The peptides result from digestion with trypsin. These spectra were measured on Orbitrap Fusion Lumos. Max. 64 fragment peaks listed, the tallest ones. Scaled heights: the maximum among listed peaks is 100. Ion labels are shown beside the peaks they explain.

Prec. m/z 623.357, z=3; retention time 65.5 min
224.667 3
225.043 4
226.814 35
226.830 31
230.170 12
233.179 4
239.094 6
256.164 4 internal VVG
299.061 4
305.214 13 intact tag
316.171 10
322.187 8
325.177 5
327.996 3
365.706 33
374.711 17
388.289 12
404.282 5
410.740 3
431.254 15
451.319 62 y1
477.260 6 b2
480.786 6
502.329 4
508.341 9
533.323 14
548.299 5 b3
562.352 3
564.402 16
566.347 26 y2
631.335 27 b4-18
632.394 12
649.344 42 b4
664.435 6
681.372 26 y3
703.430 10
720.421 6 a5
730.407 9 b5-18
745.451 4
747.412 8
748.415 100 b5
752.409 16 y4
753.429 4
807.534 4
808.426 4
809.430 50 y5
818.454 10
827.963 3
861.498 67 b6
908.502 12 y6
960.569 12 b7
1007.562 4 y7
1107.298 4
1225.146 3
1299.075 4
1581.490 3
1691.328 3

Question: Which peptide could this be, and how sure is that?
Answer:
- (+304.21)-GDATVLVVGADDK(+304.21) (confidence 99%)

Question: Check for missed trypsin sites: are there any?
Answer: No, none.

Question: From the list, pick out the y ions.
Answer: y1, y2, y3, y4, y5, y6 and y7.